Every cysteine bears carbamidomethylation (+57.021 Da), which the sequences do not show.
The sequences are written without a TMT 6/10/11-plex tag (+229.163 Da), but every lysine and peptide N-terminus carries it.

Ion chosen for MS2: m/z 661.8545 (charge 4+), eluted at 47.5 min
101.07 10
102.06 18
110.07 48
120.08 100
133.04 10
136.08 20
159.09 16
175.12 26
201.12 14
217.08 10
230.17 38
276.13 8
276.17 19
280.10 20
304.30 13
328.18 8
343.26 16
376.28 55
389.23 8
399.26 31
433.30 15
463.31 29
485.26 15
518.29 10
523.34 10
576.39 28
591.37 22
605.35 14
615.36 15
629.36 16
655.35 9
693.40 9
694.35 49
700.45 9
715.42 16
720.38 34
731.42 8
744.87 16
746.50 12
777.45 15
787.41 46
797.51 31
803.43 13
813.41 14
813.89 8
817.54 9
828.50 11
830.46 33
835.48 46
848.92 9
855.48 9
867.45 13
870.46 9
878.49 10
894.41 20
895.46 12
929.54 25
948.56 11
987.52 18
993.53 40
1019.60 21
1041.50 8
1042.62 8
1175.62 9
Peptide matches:
#1 LTLYDIAHTPGVAADLSHIETR + a sodium ion in place of a proton (+21.982 Da) (site open) [90%]
Measured neutral mass: 2643.389 Da
Annotated peaks: y13^2+ 694.35, Imm-H 110.07, b5 835.48, cleaved tag 230.17, y1 175.12, b7 1019.60, Imm-Y 136.08, y2 276.17, Imm-E 102.06, y14^2+ 744.87, b9^2+ 629.36, b1 343.26, y15^2+ 813.41, b6 948.56, y4 518.29, y16^2+ 848.92, y7 855.48, y5 655.35, y5^2+ 328.18

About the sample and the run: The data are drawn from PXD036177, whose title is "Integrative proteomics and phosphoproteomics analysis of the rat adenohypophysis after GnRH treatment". Derived from Rattus norvegicus. Conditions of this sample: material: adenohypophysis; multiplexed conditions: negative control and GnRH (gonadorelin) treated. The enzyme used for digestion was trypsin. Instrument: Q Exactive HF; fragmentation: HCD.